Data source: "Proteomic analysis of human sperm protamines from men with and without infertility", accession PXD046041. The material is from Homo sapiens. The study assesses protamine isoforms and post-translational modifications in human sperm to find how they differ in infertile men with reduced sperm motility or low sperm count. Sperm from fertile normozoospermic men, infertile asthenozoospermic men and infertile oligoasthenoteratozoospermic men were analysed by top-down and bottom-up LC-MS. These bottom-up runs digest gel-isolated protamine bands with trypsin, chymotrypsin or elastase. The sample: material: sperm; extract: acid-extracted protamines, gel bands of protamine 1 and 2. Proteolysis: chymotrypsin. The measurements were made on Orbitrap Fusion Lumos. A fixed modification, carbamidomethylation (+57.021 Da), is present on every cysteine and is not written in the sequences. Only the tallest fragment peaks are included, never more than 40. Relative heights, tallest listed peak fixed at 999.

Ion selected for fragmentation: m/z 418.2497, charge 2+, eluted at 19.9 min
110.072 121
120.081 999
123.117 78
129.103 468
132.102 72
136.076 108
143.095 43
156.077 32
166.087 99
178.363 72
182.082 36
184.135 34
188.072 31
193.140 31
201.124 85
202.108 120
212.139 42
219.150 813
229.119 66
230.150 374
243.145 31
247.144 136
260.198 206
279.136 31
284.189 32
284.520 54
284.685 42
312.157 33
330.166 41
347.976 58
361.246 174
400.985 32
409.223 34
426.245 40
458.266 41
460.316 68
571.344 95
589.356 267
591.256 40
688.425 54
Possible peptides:
1) FVEVTKL (prob. 0.99)
Modified residues: none | Monoisotopic mass: 834.4851 Da | Precursor error: -0.3 ppm | Cleavages seen: 6 of 6 | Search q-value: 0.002 | Protein's organism: Bos taurus | Precursor neutral mass: 834.485 Da | Specificity: one end was not made by the enzyme
Identified fragments: 120.08 -> imm F, 132.10 -> y1, 201.12 -> int(VT), 212.14 -> int(TK-H2O), 219.15 -> a2, 229.12 -> int(VE), 230.15 -> int(TK), 247.14 -> b2, 260.20 -> y2, 312.16 -> int(EVT-H2O), 330.17 -> int(EVT), 361.25 -> y3, 460.32 -> y4, 571.34 -> y5-H2O, 589.36 -> y5, 688.43 -> y6